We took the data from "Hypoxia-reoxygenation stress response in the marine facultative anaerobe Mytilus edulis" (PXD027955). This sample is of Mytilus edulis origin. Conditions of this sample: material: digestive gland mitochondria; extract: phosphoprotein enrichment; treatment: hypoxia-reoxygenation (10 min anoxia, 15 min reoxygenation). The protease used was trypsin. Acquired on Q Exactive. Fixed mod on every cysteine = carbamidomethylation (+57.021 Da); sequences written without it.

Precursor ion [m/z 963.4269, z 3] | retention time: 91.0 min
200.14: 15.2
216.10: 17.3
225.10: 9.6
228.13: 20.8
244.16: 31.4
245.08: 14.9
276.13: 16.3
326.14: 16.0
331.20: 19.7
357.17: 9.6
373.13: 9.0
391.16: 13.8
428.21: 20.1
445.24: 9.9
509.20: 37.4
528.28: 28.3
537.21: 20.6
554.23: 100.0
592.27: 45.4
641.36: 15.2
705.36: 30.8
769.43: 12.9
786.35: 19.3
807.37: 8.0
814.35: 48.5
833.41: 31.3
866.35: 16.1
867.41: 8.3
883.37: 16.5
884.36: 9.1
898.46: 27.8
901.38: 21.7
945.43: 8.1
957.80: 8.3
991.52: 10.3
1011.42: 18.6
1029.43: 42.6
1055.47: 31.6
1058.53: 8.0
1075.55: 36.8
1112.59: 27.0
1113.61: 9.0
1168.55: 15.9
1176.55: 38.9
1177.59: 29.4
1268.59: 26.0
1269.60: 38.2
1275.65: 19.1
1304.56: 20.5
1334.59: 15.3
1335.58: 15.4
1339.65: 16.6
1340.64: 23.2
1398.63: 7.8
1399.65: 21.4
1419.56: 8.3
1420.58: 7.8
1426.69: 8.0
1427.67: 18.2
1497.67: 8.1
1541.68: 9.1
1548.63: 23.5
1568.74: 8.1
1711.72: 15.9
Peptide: HSTNNPYSQFQDEYTLEQIM[Oxidation]NSPK with an M+1 precursor
Certainty: 0.50
Other possibilities: HSTNNPYSQFQ[Deamidated]DEYTLEQIM[Oxidation]NSPK (prob. 0.10); another sequence or form (prob. 0.40)
Measured neutral mass: 2887.259 Da (M+1 peak)
Annotation (best match): internal TN at 216.10, b2 at 225.10, y2 at 244.16, internal DE at 245.08, internal QF at 276.13, b3 at 326.14, y3 at 331.20, internal QDE at 373.13, internal FQD at 391.16, y4-NH3 at 428.21, y4 at 445.24, y5-CH4SO at 528.28, b5-NH3 at 537.21, b5 at 554.23, y5 at 592.27, y6-CH4SO at 641.36, y6 at 705.36, a7 at 786.35, b7 at 814.35, y7 at 833.41, b8-H2O at 883.37, b8-NH3 at 884.36, y8-CH4SO at 898.46, b8 at 901.38, y8-NH3 at 945.43, b9-H2O at 1011.42, b9 at 1029.43, y9-NH3 at 1058.53, y9 at 1075.55, y10-CH4SO at 1112.59, y11-CH4SO at 1275.65, b11 at 1304.56, y11 at 1339.65, b13 at 1548.63